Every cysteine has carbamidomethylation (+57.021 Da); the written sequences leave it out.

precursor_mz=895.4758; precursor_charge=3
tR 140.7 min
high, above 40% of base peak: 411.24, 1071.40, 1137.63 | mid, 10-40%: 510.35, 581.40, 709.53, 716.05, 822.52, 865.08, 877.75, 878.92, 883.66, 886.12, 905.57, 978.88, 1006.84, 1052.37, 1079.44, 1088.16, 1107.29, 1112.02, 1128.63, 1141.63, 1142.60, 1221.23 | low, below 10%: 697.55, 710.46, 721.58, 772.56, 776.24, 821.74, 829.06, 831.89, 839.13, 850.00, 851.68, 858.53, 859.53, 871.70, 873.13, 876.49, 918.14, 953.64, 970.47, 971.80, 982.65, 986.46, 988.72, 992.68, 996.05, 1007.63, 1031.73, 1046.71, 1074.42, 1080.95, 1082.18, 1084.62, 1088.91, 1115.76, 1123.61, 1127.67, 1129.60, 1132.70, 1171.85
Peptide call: VK[Label:13C(6)15N(2)]LEDQPQWINALGDFIQAVPER[Label:13C(6)15N(4)]
Est. probability: 0.50
Alternatives: VK[Label:13C(6)15N(2)]LEDQPQWLNALGDFIQAVPER[Label:13C(6)15N(4)] - 0.50
Mass alone cannot separate the I and L versions.
Annotation for the first candidate:
y3	411.24
y4	510.35
y5	581.40
y6	709.53
y6 M+1	710.46
b12(2+)	716.05
b6	721.58
b13(2+)	772.56
y7	822.52
b15(2+)	858.53
y17(2+)	982.65
b17(2+)	988.72
y18(2+)	1046.71
y9	1084.62
b19(2+)	1088.16
y10-18	1123.61
b20-18(2+)	1128.63
b9	1132.70
b20(2+)	1137.63
y10	1141.63
y10 M+1	1142.60

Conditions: Sample organism: Staphylococcus aureus subsp. aureus str. Newman. Digestion of the proteins employed trypsin. Fragmentation | CID. Fragment m/z values are accurate only to about 0.5.